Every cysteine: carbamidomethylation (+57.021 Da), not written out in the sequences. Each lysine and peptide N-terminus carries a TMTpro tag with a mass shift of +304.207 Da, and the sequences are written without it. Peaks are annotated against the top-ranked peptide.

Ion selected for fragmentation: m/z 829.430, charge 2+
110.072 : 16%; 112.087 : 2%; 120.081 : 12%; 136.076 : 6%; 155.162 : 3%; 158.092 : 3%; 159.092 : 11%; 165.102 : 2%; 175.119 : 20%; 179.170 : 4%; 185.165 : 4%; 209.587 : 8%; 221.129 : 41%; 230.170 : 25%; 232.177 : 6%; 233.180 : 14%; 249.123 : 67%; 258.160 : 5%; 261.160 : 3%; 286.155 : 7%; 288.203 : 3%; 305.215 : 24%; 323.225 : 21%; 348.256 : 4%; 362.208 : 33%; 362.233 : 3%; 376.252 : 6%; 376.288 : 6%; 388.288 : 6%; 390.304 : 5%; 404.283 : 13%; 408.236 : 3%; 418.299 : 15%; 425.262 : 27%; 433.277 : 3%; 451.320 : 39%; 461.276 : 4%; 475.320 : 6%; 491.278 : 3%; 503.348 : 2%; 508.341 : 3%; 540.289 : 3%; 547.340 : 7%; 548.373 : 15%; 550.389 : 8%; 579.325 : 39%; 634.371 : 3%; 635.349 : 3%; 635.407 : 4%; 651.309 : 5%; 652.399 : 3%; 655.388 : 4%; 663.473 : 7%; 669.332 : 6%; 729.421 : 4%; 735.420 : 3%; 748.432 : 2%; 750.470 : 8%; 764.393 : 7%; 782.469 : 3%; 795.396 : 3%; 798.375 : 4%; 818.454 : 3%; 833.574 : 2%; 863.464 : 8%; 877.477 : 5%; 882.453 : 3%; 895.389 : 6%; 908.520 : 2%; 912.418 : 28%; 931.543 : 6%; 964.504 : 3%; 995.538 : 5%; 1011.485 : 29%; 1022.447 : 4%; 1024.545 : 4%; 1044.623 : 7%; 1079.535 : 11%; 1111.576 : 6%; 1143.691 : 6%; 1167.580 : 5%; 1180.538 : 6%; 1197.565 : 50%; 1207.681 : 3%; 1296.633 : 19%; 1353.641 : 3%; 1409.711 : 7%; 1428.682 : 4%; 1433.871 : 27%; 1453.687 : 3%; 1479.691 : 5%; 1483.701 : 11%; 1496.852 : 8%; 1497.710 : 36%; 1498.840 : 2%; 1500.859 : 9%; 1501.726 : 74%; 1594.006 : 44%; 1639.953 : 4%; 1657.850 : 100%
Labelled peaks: immonium R-17 112.087; immonium F 120.081; y1-17 158.092; y1 175.119; intact tag 305.215; b1 362.233; b2 491.278; y5 579.325; b3 651.309; b4 764.393; y7 795.396; b5 863.464; b6 964.504; b7 1079.535; y10 1167.580; y11 1296.633; parent 1657.850
ID: GECLVTDFTVGR (90%)
Formula: C65[13C]7H117N17[15N]2O23S
Calculated monoisotopic mass: 1656.8466 Da
Intensity explained: 22%
Bonds covered: 8 of 11
Protein match: Nuclear pore complex protein Nup98-Nup96 (NUP98, A0A9F5MYV7)
Location: 740-751
Protein's organism: Python bivittatus
Observed mass: 1656.845 Da
Order not fixed by the main ion series: F8-G11

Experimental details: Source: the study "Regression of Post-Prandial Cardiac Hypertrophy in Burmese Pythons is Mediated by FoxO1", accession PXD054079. The specimen is from Python bivittatus. Sample conditions: material: heart ventricle tissue; mixed: pooled feeding timepoints (TMT multiplex). Protease for the digest: trypsin. Spectrometer: Q Exactive HF-X. Fragment m/z values are singly charged equivalents where a charge could be assigned, and as recorded otherwise.